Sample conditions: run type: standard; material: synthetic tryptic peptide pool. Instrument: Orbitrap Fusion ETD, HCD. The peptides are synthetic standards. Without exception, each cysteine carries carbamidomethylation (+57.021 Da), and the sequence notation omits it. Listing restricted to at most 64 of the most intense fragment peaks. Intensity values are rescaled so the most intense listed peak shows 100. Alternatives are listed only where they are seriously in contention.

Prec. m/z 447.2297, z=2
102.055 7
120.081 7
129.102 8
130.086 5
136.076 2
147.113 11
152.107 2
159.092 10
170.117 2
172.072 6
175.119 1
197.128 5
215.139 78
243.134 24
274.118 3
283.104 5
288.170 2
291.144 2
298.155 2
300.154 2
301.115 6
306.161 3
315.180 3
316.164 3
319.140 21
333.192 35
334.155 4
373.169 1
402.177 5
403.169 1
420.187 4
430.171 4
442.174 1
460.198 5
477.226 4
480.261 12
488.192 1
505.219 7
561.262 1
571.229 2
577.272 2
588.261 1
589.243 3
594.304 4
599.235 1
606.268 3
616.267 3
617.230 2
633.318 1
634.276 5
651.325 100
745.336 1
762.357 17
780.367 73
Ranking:
  LEGNFWK (confidence 99%)
Mods: none
Elemental formula: C43H60N10O11
Mass error: +0.6 ppm
Explained intensity: 86%
Bonds covered: 6 of 6
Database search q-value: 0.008
Order taken from the database: none
Assignments:
ion	m/z
y1 +K	147.113
y2 +W	333.192
y3 +F	480.261
y4 +N	594.304
y5 +G	651.325
y6 +E	780.367
b2 +LE	243.134
b3 +G	300.154
b5 +NF	561.262
y1-H2O	129.102
y1-NH3	130.086
y2-H2O	315.180
y2-NH3	316.164
y4-NH3	577.272
y6-H2O	762.357
a2	215.139
int(GN)	172.072
int(EGN-H2O)	283.104
int(EGN)	301.115
int(FW-CO)	306.161
int(GNF)	319.140
int(FW)	334.155
int(GNFW)	505.219
immonium E	102.055
immonium F	120.081
immonium W	159.092